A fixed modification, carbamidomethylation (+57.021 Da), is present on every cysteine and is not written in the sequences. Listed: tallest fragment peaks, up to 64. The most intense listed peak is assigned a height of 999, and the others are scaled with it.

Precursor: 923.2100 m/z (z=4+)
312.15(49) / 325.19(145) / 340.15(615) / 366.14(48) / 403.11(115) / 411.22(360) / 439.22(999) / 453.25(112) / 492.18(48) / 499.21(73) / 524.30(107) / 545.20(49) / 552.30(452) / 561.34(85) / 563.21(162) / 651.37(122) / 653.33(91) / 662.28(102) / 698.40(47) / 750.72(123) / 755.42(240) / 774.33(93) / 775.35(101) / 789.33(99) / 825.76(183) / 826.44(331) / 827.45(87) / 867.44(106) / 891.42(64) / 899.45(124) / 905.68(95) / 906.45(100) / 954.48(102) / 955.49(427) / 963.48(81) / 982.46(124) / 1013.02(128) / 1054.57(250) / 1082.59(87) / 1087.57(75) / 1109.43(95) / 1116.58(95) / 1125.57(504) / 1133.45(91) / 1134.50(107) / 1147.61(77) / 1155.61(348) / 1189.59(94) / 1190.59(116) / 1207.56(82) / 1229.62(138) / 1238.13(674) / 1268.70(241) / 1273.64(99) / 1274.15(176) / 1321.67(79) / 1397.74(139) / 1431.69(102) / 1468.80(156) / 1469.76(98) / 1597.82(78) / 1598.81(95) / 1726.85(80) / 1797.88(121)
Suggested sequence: Q[Deamidated]VEVIVDTGAMAPGAPQVQAEEAELTVEAGHTATLR
Conf.: 98%
Mods: deamidation on Q1
Error: -3.9 ppm
Share of listed intensity explained: 73%
Cleavages seen: 19 of 35
Source protein: Basement membrane-specific heparan sulfate proteoglycan core protein (HSPG2, P98160)
Taxon: Homo sapiens
Precursor neutral mass: 3688.811 Da
Annotated peaks:
312.15(49) n/a / 325.19(145) internal PQV / 340.15(615) b3-H2O / 366.14(48) n/a / 403.11(115) n/a / 411.22(360) n/a / 439.22(999) b4-H2O / 453.25(112) internal PQVQ / 492.18(48) n/a / 499.21(73) n/a / 524.30(107) n/a / 545.20(49) n/a / 552.30(452) b5-H2O / 561.34(85) y5 / 563.21(162) n/a / 651.37(122) b6-H2O / 653.33(91) internal PQVQAE / 662.28(102) n/a / 698.40(47) y6 / 750.72(123) y21+++ / 755.42(240) y7 / 774.33(93) n/a / 775.35(101) n/a / 789.33(99) n/a / 825.76(183) y24+++ / 826.44(331) y8 / 827.45(87) n/a / 867.44(106) b8-H2O / 891.42(64) n/a / 899.45(124) y17++ / 905.68(95) n/a / 906.45(100) n/a / 954.48(102) y18-H2O++ / 955.49(427) y9 / 963.48(81) y18++ / 982.46(124) n/a / 1013.02(128) y19++ / 1054.57(250) y10 / 1082.59(87) n/a / 1087.57(75) n/a / 1109.43(95) n/a / 1116.58(95) y21-H2O++ / 1125.57(504) y21++ / 1133.45(91) n/a / 1134.50(107) n/a / 1147.61(77) n/a / 1155.61(348) y11 / 1189.59(94) y23++ / 1190.59(116) n/a / 1207.56(82) n/a / 1229.62(138) y24-NH3++ / 1238.13(674) y24++ / 1268.70(241) y12 / 1273.64(99) y25++ / 1274.15(176) y25++ isotope / 1321.67(79) n/a / 1397.74(139) y13 / 1431.69(102) n/a / 1468.80(156) y14 / 1469.76(98) n/a / 1597.82(78) y15 / 1598.81(95) y15 isotope / 1726.85(80) y16 / 1797.88(121) y17

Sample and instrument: Sample from Homo sapiens. Proteins were proteolysed with trypsin. Precursors were fragmented using HCD.